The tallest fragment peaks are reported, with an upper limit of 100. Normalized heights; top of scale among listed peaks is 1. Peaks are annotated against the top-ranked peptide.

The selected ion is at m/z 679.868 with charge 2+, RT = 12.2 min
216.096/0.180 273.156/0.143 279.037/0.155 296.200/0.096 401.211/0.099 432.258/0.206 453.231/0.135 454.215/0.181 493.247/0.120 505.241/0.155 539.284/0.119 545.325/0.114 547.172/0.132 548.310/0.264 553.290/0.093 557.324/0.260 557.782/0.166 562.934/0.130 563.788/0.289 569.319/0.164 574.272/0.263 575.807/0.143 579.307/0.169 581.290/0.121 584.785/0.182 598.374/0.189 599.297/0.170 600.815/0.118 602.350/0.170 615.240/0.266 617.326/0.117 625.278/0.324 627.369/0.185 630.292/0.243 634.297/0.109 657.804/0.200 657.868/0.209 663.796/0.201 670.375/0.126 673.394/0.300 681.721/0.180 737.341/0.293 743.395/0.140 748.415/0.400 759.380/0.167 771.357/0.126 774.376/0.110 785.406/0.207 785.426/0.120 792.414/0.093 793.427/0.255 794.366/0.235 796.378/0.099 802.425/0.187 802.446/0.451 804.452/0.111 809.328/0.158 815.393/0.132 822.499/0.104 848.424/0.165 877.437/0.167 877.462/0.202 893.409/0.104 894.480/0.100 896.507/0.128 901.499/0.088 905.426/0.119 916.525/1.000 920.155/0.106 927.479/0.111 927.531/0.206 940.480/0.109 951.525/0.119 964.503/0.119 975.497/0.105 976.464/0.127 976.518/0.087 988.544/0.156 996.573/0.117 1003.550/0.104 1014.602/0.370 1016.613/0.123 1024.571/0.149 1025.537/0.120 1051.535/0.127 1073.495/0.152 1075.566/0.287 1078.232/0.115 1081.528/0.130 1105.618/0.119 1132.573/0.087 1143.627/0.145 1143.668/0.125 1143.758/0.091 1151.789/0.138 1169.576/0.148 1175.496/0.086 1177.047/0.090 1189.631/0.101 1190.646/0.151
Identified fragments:
802.446	y7
1014.602	y9
673.394	y6
785.406	y7-17
432.258	y4
216.096	b2
1143.627	y10
539.284	b5-18
996.573	y9-18
927.479	b8
796.378	b7-18
Proposed sequence: SQEVLEQLIGSR, fairly confident
Chemical formula: C57H99N17O21
Explained intensity: 14%
Bond coverage: 5 of 11
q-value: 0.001
Species: Mus musculus
Stretches of unproven order: S1-Q2, V4-L5, Q7-L8, I9-R12

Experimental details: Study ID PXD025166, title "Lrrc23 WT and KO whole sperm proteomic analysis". Organism: Mus musculus. Sample details: material: sperm; genotype: wild type; extract: urea lysate, trypsin digest. The peptides result from digestion with trypsin. Instrument: timsTOF Pro.